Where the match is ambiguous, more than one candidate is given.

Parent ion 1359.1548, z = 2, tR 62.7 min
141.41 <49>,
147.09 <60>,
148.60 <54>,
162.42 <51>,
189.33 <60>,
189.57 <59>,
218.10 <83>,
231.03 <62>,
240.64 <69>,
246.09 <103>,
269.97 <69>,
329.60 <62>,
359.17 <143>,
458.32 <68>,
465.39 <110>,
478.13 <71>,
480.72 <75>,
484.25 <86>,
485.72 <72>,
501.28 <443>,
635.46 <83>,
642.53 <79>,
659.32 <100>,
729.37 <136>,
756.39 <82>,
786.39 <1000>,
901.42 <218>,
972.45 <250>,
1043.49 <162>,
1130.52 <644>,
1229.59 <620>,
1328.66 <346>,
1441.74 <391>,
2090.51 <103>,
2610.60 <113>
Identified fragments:
501.28 y4
729.37 y6
786.39 y7
901.42 y8
972.45 y9
1043.49 y10
1130.52 y11
1229.59 y12
1328.66 y13
1441.74 y14
246.09 b2
359.17 b3
659.32 b7
484.25 y4-NH3
218.10 a2
Sequence: NMITGAAQM(+15.99)DGGILVVSAADGPMPQTR (0.99)
Theoretical neutral mass: 2716.2983 Da
Precursor error: -1.2 ppm
Explained intensity: 77%
Cleavages seen: 13 of 26
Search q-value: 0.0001
Source protein: Elongation factor Tu (tuf, P64028)
Position in protein: 91-117
Protein's organism: Staphylococcus aureus

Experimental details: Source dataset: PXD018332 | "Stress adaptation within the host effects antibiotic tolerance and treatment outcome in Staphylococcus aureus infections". The sample is from Staphylococcus aureus. The sample: extract: insoluble protein fraction, trypsin digest. Proteins were subjected to digestion with trypsin. The data come from Q Exactive.